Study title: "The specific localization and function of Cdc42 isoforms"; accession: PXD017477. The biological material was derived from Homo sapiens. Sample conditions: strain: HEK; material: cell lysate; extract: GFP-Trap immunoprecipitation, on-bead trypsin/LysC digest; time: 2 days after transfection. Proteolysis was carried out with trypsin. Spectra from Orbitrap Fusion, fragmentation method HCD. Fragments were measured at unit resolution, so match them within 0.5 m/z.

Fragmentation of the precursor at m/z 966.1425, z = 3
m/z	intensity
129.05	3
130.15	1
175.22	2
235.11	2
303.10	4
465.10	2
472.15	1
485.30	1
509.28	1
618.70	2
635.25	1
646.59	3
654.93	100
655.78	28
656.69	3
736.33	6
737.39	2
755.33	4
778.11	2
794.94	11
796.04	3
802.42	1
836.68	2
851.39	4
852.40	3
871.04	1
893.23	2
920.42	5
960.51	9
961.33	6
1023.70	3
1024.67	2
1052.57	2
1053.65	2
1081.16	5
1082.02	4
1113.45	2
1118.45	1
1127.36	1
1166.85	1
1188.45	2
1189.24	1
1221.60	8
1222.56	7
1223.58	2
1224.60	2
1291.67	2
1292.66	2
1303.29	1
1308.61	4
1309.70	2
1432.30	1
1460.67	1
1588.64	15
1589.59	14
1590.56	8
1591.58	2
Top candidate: RRIPVSQPGMADPHQLFDDTSSAQSR [0.90]
Chemical formula: C121H194N40O41S | Precursor error: +0.4 ppm | Explained intensity: 59% | Bonds covered: 4 of 25 | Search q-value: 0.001 | Organism: Homo sapiens | Neutral mass: 2895.406 Da | Order not fixed by the main ion series: R1-D12, P13-L16, F17-D18, T20-R26
Annotation:
b12++ or y18+++	654.93
y14	1588.64
y14 M+1	1589.59
y14++	794.94
parent-H2O+++	960.51
y7	736.33
b19++	1081.16
y8	851.39
b12	1308.61
a1	129.05
b18++	1023.70
b12 M+1	1309.70
y7 M+1	737.39
b12-NH3	1291.67
y10	1113.45
b12-NH3 M+1	1292.66